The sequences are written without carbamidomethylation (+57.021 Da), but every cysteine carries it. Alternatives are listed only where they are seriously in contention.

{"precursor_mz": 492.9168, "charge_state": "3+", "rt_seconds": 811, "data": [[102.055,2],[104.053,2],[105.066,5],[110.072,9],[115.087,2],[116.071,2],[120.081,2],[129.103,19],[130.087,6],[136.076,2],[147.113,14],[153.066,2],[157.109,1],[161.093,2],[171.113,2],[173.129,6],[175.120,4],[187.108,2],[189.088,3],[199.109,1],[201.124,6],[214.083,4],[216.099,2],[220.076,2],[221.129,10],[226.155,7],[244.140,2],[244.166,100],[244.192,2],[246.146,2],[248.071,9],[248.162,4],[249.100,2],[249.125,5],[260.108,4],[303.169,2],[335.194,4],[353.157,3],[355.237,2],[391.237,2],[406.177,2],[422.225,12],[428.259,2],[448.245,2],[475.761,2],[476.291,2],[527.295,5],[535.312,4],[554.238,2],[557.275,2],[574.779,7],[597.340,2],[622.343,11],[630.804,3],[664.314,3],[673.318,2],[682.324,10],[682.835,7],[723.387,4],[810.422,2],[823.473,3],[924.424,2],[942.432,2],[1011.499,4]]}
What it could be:
1) ISQHGGSSTSLSSTK	99%
Chemical formula: C59H101N19O25
Theoretical neutral mass: 1475.7216 Da
Mass error: +4.7 ppm
Explained intensity: 37%
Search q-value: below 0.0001
Measured neutral mass: 1475.729 Da
Ion assignments:
m/z 110.072: imm(H)
m/z 116.071: y2-NH3++
m/z 129.103: y1-H2O
m/z 130.087: y1-NH3
m/z 147.113: y1
m/z 173.129: a2
m/z 201.124: b2
m/z 248.162: y2
m/z 335.194: y3
m/z 353.157: SQH internal
m/z 422.225: y4
m/z 535.312: y5
m/z 574.779: y12++
m/z 622.343: y6
m/z 673.318: y14-H2O++
m/z 682.324: y14++
m/z 723.387: y7
m/z 810.422: y8
m/z 924.424: b10-H2O
m/z 942.432: b10
m/z 1011.499: y11

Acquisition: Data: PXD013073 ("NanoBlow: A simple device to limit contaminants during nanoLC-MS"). The sample was taken from Mus musculus. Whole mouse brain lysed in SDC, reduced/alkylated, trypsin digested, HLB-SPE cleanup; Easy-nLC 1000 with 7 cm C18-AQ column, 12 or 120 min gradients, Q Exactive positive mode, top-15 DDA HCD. Sample conditions: material: brain tryptic digest; dose: 100 ng peptide injected. Enzymatic digestion was performed using trypsin. Run on Q Exactive, fragmented with HCD.